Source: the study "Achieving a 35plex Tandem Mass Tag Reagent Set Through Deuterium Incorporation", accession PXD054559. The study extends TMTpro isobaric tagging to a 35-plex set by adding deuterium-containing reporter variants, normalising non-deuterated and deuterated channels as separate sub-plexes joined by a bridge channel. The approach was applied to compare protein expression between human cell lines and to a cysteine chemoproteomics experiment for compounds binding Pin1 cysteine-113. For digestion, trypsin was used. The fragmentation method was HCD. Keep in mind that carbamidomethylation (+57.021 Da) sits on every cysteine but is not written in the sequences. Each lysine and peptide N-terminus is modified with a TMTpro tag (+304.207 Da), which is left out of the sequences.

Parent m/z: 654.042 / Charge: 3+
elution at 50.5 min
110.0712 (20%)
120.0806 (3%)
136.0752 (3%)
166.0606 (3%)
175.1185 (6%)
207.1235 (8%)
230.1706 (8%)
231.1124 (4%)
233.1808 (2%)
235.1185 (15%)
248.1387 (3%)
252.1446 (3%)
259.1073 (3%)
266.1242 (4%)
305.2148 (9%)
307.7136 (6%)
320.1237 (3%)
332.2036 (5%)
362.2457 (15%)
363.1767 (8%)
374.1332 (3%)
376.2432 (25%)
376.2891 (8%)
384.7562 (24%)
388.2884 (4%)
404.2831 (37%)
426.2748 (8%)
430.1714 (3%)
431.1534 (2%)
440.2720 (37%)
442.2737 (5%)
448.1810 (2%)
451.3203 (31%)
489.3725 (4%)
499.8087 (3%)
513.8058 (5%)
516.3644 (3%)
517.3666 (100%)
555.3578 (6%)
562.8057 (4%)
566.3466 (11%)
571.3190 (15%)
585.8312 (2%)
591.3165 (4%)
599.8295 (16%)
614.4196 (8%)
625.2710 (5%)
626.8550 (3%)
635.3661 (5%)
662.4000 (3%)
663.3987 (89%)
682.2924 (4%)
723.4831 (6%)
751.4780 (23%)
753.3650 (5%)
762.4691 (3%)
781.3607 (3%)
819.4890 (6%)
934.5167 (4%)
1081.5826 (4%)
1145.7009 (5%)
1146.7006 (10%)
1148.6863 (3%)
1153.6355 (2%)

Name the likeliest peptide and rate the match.
VIPHQFDGVPDK
How sure: very high

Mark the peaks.
y1: 451.3203
y2: 566.3466
y3: 663.3987
y3++: 332.2036
y4: 762.4691
y5: 819.4890
y6: 934.5167
y7: 1081.5826
b1: 404.2831
b2: 517.3666
b3: 614.4196
b4: 751.4780
b4++: 376.2432
b5++: 440.2720
b6++: 513.8058
b7++: 571.3190
b8++: 599.8295
b7-NH3++: 562.8057
b8-NH3++: 591.3165
a1: 376.2891
a2: 489.3725
a4: 723.4831
PH-CO internal: 207.1235
PH internal: 235.1185
HQ internal: 266.1242
FDG internal: 320.1237
PHQ internal: 363.1767
QFDG internal: 448.1810
PHQFD internal: 625.2710
PHQFDG internal: 682.2924
imm H: 110.0712
imm F: 120.0806
whole tag: 305.2148

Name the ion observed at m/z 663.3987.
m/z 663.3987 represents y3, namely the last 3 residues (PDK), charge 1+.

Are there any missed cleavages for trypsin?
Missed cleavages: none.

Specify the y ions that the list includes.
y1, y2, y3, y4, y5, y6 and y7.

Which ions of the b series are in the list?
b1, b2, b3, b4, b5, b6, b7 and b8.